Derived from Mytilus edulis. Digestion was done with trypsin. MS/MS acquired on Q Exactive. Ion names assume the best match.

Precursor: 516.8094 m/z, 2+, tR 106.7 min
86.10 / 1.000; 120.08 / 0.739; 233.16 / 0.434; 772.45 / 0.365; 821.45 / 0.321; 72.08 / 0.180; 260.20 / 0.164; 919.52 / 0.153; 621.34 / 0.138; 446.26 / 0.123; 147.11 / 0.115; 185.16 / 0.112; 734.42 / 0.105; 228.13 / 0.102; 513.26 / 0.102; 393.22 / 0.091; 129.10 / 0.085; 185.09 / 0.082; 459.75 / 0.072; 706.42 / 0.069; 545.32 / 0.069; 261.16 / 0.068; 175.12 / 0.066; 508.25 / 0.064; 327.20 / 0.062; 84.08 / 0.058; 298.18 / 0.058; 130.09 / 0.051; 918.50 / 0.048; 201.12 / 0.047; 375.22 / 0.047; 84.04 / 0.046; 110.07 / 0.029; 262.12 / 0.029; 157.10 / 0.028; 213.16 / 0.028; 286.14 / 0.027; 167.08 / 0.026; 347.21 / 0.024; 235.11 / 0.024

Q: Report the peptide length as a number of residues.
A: Its length is 10 residues.

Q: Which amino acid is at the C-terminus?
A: Lysine, K.

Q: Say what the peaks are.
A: 147.11 is y1 +K, 260.20 is y2 +I, 375.22 is y3 +D, 446.26 is y4 +A, 545.32 is y5 +V, 772.45 is y8 +GGL, 919.52 is y9 +F, 261.16 is b2 +LF, 129.10 is y1-H2O, 130.09 is y1-NH3, 233.16 is a2, 185.16 is int(LV-CO), 213.16 is int(LV), 228.13 is int(GGL), 262.12 is int(FGG), 286.14 is int(VAD), 327.20 is int(GGLV), 72.08 is imm V, 84.08 is imm K-NH3, 86.10 is imm L/I, 120.08 is imm F

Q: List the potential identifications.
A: {"LFGGLVADIK": 0.99}
Likely interfering peptide: IPSIIDFAR [z=2] - 175.12 is y1, 298.18 is b3, 393.22 is y3, 508.25 is y4, 621.34 is y5, 734.42 is y6, 821.45 is y7, 918.50 is y8